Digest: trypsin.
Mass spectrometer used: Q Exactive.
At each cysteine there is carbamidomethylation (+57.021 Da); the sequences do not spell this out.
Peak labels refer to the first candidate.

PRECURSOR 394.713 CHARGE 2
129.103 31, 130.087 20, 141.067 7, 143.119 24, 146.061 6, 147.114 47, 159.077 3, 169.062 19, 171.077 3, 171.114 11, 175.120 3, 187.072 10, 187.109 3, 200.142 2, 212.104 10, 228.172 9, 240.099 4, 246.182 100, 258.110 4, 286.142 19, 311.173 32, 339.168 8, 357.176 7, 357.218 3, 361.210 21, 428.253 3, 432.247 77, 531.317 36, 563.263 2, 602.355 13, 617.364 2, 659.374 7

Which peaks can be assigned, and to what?
147.114 is y1, 246.182 is y2, 361.210 is y3, 432.247 is y4, 531.317 is y5, 602.355 is y6, 659.374 is y7, 187.072 is b2, 258.110 is b3, 357.176 is b4, 129.103 is y1-H2O, 130.087 is y1-NH3, 228.172 is y2-H2O, 169.062 is b2-H2O, 240.099 is b3-H2O, 339.168 is b4-H2O, 159.077 is a2, 143.119 is int. AV-CO, 171.114 is int. AV, 286.142 is int. VAD

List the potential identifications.
1. EGAVADVK (99%)

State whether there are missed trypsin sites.
Count: 0.

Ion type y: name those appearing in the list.
y1, y2, y3, y4, y5, y6 and y7.

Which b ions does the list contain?
b2, b3 and b4.

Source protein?
Probable cysteine protease RD21B (RD21B, Q9FMH8), residues 147 to 154 (shared; other genes: 2).